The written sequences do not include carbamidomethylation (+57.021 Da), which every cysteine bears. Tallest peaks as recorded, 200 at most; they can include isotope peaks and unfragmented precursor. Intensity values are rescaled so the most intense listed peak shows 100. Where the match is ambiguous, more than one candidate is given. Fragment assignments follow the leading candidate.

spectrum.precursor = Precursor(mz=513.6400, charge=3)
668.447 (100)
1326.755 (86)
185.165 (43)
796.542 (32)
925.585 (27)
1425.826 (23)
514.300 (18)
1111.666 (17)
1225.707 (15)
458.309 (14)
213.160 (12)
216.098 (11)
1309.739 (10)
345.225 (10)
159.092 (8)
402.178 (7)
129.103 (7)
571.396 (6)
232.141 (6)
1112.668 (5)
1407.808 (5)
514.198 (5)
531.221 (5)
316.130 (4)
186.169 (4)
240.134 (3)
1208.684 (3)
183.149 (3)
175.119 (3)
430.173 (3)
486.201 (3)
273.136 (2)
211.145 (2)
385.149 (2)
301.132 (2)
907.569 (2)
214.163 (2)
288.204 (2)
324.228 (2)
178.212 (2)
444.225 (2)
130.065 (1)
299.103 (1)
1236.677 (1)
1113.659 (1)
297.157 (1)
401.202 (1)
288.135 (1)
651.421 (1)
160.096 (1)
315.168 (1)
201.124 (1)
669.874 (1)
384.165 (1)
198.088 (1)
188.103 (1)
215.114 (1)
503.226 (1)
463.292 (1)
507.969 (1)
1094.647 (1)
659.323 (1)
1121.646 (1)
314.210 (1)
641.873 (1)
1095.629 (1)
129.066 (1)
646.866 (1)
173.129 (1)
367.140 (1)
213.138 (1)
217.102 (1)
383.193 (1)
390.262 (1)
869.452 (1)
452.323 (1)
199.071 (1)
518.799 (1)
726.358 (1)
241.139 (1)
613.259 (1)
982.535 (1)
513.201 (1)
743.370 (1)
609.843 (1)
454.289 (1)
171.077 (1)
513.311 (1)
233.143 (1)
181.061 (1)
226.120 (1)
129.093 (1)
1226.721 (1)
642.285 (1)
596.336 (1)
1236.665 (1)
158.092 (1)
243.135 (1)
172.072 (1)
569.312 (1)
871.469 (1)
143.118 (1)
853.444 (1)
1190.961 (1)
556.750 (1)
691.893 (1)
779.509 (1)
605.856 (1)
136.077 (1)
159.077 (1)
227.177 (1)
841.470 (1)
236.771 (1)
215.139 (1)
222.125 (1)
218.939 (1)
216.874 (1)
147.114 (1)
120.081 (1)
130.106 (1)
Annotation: 175.119 y1 | 232.141 y2 | 345.225 y3 | 458.309 y4 | 571.396 y5 | 668.447 y6 | 796.542 y7 | 925.585 y8 | 463.292 y8^2 | 1111.666 y9 | 1225.707 y10 | 1326.755 y11 | 1425.826 y12 | 213.160 b2 | 314.210 b3 | 743.370 b6 | 871.469 b7 | 158.092 y1-NH3 | 215.114 y2-NH3 | 651.421 y6-NH3 | 779.509 y7-NH3 | 390.262 y7-NH3^2 | 907.569 y8-H2O | 454.289 y8-H2O^2 | 1094.647 y9-NH3 | 1208.684 y10-NH3 | 1309.739 y11-NH3 | 1407.808 y12-H2O | 185.165 a2 | 507.969 p-NH3^3 | 173.129 internal VT-CO | 183.149 internal PI-CO | 188.103 internal TN-CO | 198.088 internal TN-H2O | 201.124 internal VT | 211.145 internal PI | 216.098 internal TN | 227.177 internal II | 273.136 internal NW-CO | 288.135 internal WE-CO | 297.157 internal VTN-H2O | 301.132 internal NW | 315.168 internal VTN | 316.130 internal WE | 324.228 internal PII | 384.165 internal TNW-H2O | 402.178 internal TNW | 430.173 internal NWE | 444.225 internal WEK | 452.323 internal KPII | 531.221 internal TNWE | 159.092 immonium W | 160.096 immonium W 13C | 186.169 a2 13C | 214.163 b2 13C | 217.102 internal TN 13C | 233.143 y2 13C | 1112.668 y9 13C | 1226.721 y10 13C
Sequence: LVTNWEKPIIIGR - 0.99
PTMs: none | Monoisotopic mass: 1537.8980 Da | Intensity explained: 88% | Bonds covered: 12 of 12 | Precursor neutral mass: 1537.898 Da

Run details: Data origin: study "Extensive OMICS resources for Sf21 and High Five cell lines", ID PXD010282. The study's record names Spodoptera frugiperda and Trichoplusia ni. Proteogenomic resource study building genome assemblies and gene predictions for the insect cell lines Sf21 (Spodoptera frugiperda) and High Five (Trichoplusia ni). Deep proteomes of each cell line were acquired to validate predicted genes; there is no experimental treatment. Sample conditions: strain: High Five; material: cells; extract: tryptic peptides, high pH reversed-phase prefractionated; method: MaxQuant Andromeda peak list, HCD FTMS. Proteolysis was carried out with trypsin. The peak lists were processed by MaxQuant, which moves fragments of known charge to their 1+ m/z.